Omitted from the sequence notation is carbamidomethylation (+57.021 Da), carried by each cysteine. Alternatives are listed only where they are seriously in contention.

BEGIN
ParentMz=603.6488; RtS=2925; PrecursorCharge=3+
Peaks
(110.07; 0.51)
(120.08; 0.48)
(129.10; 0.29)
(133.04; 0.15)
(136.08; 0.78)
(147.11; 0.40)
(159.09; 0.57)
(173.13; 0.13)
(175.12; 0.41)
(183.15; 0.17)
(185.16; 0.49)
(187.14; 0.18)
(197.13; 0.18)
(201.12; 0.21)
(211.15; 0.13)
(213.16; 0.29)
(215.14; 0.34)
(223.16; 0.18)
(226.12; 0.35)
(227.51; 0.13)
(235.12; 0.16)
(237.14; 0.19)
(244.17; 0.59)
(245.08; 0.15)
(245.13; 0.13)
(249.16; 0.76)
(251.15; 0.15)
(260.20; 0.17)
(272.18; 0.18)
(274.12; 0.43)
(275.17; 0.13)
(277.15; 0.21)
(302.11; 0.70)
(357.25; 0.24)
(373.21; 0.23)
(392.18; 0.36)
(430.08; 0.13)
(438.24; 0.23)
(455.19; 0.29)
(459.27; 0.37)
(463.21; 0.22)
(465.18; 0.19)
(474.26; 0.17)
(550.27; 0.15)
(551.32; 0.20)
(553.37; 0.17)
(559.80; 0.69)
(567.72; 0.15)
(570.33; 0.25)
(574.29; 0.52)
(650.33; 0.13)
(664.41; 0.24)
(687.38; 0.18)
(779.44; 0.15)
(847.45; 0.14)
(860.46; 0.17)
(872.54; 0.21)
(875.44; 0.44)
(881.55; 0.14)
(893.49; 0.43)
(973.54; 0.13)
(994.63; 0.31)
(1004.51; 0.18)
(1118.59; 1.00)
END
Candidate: LYDWIPQNDLLGHPK - 99%
Chemical formula: C85H125N21O23 | Calculated monoisotopic mass: 1807.9257 Da | Backbone bonds with an ion: 10 of 14 | Observed mass: 1807.925 Da
Peak annotations: 1118.59 is y(10); 136.08 is imm. Y; 249.16 is a(2); 559.80 is y(10)++; 244.17 is y(2); 159.09 is imm. W; 110.07 is imm. H; 893.49 is y(8); 147.11 is y(1); 392.18 is b(3); 129.10 is y(1)-H2O; 455.19 is internal PQND; 664.41 is y(6); 438.24 is y(4); 277.15 is b(2); 551.32 is y(5); 465.18 is internal YDW; 1004.51 is y(9)-NH3; 779.44 is y(7)

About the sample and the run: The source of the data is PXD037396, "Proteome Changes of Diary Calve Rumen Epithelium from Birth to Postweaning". The sample material stems from Bos taurus. The enzyme used for digestion was trypsin. The fragmentation method was HCD, and the measurements were made on Q Exactive HF.